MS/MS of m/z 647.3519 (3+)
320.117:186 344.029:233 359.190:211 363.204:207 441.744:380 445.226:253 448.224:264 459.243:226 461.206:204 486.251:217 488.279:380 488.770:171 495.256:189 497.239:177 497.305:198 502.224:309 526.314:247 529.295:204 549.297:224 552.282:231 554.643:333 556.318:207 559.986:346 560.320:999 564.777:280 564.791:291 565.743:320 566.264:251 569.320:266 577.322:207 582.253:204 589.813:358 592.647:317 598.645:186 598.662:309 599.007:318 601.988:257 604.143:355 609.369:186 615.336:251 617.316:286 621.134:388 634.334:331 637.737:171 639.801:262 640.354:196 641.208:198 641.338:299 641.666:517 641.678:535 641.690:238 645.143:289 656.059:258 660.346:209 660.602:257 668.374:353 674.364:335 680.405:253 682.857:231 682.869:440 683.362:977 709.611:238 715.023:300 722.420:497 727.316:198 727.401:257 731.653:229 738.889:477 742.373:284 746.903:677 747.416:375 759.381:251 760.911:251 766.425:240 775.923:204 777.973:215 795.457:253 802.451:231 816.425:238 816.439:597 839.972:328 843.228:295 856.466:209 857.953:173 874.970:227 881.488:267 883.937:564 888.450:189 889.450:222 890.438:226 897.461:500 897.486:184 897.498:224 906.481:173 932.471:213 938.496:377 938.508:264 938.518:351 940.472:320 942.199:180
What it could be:
- FDGKKPDTLGSNTRLYK (confidence 99%)
Mods: none
Formula: C86H138N24O27
Calculated monoisotopic mass: 1939.0163 Da
Precursor error: +9.0 ppm
Intensity explained: 17%
Backbone bonds with an ion: 9 of 16
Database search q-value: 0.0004
Source protein: UDP-glucuronosyltransferase (Ugt2b1, Q8R084)
Protein positions: 340-356
Protein's organism: Mus musculus
Neutral mass: 1939.034 Da
Stretches of unproven order: F1-K4, D7-T8, S11-N12, T13-R14, L15-Y16
Fragment annotation: 680.405 y5; 881.488 y7 +SN; 938.508 y8 +G; 634.334 y11 2+ +DTL; 682.857 y12 2+ +P; 746.903 y13 2+ +K; 448.224 b4; 889.450 b8; 445.226 b8 2+; 759.381 b14 2+; 897.461 b16 2+ +LY; 802.451 y14-NH3 2+; 564.791 b11-H2O 2+; 888.450 b16-H2O 2+; 641.338 precursor-H2O 3+; 641.666 precursor-NH3 3+

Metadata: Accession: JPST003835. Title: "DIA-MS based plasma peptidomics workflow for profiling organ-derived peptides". The material is from Mus musculus. Sample conditions: material: liver; extract: endogenous peptide extract. The peptides were not produced by a protease digestion step. Instrument | timsTOF HT.